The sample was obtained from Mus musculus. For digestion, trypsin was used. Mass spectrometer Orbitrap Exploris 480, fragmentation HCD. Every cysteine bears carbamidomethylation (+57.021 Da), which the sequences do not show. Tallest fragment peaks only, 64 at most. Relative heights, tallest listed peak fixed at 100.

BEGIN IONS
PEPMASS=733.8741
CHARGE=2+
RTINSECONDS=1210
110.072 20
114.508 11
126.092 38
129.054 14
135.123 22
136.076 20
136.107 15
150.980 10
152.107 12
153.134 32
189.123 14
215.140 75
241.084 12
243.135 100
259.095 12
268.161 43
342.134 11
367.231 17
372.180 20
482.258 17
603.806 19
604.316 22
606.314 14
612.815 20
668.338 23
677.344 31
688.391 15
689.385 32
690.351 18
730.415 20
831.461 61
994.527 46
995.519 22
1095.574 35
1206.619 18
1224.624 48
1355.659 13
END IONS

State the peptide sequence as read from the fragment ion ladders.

The precursor is at m/z 733.8741, its charge is 2+, and its neutral mass is 1465.734 Da.

y series, read from the C-terminus, starting from water plus a proton (19.018):
y1 153.134: +134.116 = K(+6.02)
y2 268.161: +115.027 = D
y3 367.231: +99.070 = V
y4 482.258: +115.027 = D
y? 730.415: +248.157 = a gap (residues unknown)
y? 831.461: +101.046 = T
y? 994.527: +163.066 = Y
y? 1095.574: +101.047 = T
y? 1224.624: +129.050 = E
Last y -> MH+ (whole peptide): 242.12 = a gap that may be E + L/I, or N + Q (this step gives no order)

The b ions, taken from the N-terminus, build up from a proton (1.007):
b2 243.135: +242.128 = a gap that may be E + L/I, or K + N (this step gives no order)
b3 372.180: +129.045 = E

From these steps alone: <242.128>ETYT<248.157>DVDK(+6).

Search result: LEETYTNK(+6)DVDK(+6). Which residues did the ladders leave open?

242.128: LE, 242.127 by calculation
248.157: NK(+6), 248.158 by calculation
Calculated mass 1465.734 Da; observed 1465.734 Da.

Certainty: 99%
Marked peaks: b2 = 243.135; a2 = 215.140; y7 = 831.461; y10 = 1224.624; y8 = 994.527; y2 = 268.161; y9 = 1095.574; y1 = 153.134; y11 2+ = 677.344; y11-H2O 2+ = 668.338; y1-H2O = 135.123; y6 = 730.415; imm(Y) = 136.076; y10 2+ = 612.815; b3 = 372.180; y10-H2O 2+ = 603.806; y10-H2O = 1206.619; y3 = 367.231; y4 = 482.258; y1-NH3 = 136.107; int EE = 259.095; int EE-H2O = 241.084